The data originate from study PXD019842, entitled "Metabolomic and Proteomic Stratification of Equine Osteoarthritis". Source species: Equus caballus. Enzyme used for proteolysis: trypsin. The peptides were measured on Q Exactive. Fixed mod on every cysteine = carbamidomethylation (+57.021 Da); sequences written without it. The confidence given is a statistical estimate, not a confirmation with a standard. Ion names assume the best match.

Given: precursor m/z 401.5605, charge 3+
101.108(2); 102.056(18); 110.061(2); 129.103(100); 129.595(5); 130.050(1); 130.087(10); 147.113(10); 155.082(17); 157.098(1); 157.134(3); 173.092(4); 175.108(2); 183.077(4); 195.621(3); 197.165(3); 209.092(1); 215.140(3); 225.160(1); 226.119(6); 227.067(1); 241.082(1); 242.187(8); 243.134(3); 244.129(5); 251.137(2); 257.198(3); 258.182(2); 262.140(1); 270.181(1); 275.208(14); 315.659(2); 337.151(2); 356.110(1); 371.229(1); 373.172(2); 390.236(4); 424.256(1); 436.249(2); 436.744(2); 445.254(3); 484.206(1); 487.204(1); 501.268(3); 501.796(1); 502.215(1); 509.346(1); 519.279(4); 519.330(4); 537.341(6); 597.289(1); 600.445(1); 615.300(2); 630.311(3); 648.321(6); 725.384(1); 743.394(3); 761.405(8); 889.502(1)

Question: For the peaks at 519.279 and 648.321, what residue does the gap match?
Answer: The spacing of 129.042 matches glutamate (E), whose residue mass is 129.043.

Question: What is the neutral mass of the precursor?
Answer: Subtract 1.00728 from the m/z and multiply the result by 3: 1201.660 Da.

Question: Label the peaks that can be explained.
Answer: immonium K at 101.108, a1 at 102.056, y1-H2O at 129.103, y2-NH3^2 at 129.595, y1-NH3 at 130.087, y1 at 147.113, a2 at 173.092, b2-H2O at 183.077, y3^2 at 195.621, y4-H2O^2 at 251.137, y2-H2O at 257.198, y2-NH3 at 258.182, y2 at 275.208, y5-H2O^2 at 315.659, int. KLE at 371.229, int. EDK at 373.172, y3 at 390.236, b4-H2O at 424.256, y7-H2O^2 at 436.249, y7-NH3^2 at 436.744, y7^2 at 445.254, int. LEED at 487.204, y4-H2O at 501.268, y8^2 at 501.796, int. EEDK at 502.215, y4 at 519.279, b5-H2O at 537.341, y5-H2O at 630.311, y5 at 648.321, y6-H2O at 743.394, y6 at 761.405, y7 at 889.502

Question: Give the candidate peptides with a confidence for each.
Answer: EALKLEEDKK
Confidence: 99%

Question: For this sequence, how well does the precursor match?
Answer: From the calculated m/z, 401.5591, an error of +3.5 ppm follows.

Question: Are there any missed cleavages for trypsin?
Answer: 2 in total, after K4 and K9.

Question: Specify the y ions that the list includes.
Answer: y1, y2, y3, y4, y5, y6, y7 and y8.